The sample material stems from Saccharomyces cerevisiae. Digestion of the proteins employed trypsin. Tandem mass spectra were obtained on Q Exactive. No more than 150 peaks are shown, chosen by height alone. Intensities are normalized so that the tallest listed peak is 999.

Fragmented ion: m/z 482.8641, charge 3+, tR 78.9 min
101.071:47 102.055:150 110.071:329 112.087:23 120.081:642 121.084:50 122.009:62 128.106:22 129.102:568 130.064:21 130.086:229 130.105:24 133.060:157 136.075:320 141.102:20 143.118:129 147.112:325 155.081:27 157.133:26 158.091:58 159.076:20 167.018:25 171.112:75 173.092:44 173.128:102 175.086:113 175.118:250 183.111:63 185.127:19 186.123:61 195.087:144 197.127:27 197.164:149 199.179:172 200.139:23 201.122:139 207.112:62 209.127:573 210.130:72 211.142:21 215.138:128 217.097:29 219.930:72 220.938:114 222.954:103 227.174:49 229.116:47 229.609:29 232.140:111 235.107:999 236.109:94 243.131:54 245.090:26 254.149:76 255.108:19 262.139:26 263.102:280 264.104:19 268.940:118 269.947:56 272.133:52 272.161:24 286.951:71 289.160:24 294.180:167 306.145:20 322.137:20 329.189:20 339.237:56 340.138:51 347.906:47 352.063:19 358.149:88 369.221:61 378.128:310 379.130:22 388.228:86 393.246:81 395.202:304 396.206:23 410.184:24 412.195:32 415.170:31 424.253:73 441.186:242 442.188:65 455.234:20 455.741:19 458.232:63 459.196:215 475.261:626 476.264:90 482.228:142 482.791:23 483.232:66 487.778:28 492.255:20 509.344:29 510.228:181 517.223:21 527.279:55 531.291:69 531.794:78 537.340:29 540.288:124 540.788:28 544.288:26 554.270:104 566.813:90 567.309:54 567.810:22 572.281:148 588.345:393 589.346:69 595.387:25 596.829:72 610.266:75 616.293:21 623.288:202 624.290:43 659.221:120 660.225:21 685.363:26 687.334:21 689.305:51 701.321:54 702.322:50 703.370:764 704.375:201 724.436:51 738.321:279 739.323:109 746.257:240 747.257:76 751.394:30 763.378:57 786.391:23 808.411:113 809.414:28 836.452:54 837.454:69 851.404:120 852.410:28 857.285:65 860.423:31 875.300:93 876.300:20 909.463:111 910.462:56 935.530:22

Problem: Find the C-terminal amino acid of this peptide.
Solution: Arginine (R)

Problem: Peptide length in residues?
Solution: A total of 12 residues.

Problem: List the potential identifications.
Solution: HGYTIESC(mmts)DYGR (almost certain, 99%)

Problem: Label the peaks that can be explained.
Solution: 102.055 E immonium, 110.071 H immonium, 112.087 R-NH3 immonium, 136.075 Y immonium, 158.091 y(1)-NH3, 175.118 y(1), 195.087 b(2), 232.140 y(2), 322.137 internal GYT, 340.138 b(3)-H2O, 352.063 internal SC(mmts)D, 358.149 b(3), 395.202 y(3), 396.206 y(3) isotope, 441.186 b(4)-H2O, 442.188 b(4)-H2O isotope, 459.196 b(4), 510.228 y(4), 544.288 a(5), 554.270 b(5)-H2O, 572.281 b(5), 659.221 y(5), 660.225 y(5) isotope, 701.321 b(6), 702.322 b(6) isotope, 746.257 y(6), 747.257 y(6) isotope, 857.285 y(7)-H2O, 875.300 y(7), 876.300 y(7) isotope
Looks chimeric with: DFDISVNR [z=2] - 263.102 b(2), 289.160 y(2), 378.128 b(3), 388.228 y(3), 475.261 y(4), 588.345 y(5), 703.370 y(6)